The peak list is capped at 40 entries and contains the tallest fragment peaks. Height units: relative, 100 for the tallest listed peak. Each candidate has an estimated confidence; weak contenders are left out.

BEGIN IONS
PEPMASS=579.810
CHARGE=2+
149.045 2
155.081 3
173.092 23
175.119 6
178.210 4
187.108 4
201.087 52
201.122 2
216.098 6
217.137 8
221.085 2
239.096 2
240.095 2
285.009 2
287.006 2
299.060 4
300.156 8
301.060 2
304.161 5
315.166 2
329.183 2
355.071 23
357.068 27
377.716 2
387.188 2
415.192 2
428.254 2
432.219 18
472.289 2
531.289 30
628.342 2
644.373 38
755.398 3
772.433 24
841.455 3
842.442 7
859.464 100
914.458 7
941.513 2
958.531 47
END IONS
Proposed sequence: AEVSQLVQER (0.99)
Mods: none; Elemental formula: C48H83N15O18; Intensity explained: 80%; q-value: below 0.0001; From protein: Huntington interacting protein related 1 isoform X1 (LOC113501983, A0A7E5WEL9); Location: 366-375; Species: Trichoplusia ni; Neutral mass: 1157.605 Da; Residues whose order the peaks leave open: A1-E2
Marked peaks:
859.464	y7
201.087	b2
958.531	y8
644.373	y5
531.289	y4
772.433	y6
173.092	a2
432.219	y3
300.156	b3
842.442	y7-NH3
175.119	y1
216.098	internal SQ
304.161	y2
187.108	internal VS
841.455	y7-H2O
755.398	y6-NH3
387.188	b4
377.716	y6-H2O++
941.513	y8-NH3
315.166	internal VSQ
415.192	y3-NH3
329.183	internal SQL
428.254	internal VSQL

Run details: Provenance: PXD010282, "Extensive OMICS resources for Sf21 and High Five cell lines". Organisms in this study: Spodoptera frugiperda and Trichoplusia ni. Recorded for this sample: strain: High Five; material: cells; extract: tryptic peptides, high pH reversed-phase prefractionated; method: MaxQuant Andromeda peak list, HCD FTMS. Proteolytic enzyme: trypsin. Multiply charged fragments may be listed at their singly charged m/z, since the data were charge-deconvoluted.